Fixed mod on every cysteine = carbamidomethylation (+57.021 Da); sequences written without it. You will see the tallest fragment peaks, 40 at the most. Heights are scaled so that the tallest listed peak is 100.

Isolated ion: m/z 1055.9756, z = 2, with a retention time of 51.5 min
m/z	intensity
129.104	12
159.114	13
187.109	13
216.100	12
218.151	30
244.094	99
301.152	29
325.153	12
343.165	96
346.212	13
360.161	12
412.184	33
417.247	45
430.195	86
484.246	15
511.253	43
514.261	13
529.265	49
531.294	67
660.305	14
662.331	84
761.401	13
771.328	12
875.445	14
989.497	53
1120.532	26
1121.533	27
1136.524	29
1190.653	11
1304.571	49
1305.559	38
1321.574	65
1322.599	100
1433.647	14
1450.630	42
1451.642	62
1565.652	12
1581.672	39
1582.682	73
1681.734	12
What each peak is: [(129.10, "y1-H2O"), (159.11, "a2"), (187.11, "b2"), (216.10, "int(NE-CO)"), (218.15, "y2"), (244.09, "int(NE)"), (301.15, "b3"), (325.15, "int(VNE-H2O)"), (343.17, "int(VNE)"), (346.21, "y3"), (360.16, "int(EVM)"), (412.18, "b4-H2O"), (417.25, "y4"), (430.20, "b4"), (511.25, "b5-H2O"), (514.26, "y5-NH3"), (529.27, "b5"), (531.29, "y5"), (660.31, "b6"), (662.33, "y6"), (761.40, "y7"), (875.45, "y8"), (989.50, "y9"), (1136.52, "y10"), (1322.60, "y11"), (1433.65, "y12-H2O"), (1451.64, "y12"), (1565.65, "y13-NH3"), (1582.68, "y13")]
Top hit: SVNEVMEWM(ox)NNVMNAQAK (prob. 99%)
Theoretical neutral mass: 2109.9282 Da
Precursor mass error: +4.0 ppm
Share of listed intensity explained: 77%
Cleavages seen: 15 of 17
Order taken from the database: S1-V2, A17-K18

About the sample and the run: The sample was taken from Homo sapiens. The digestion used trypsin. Ion dissociation was performed by HCD.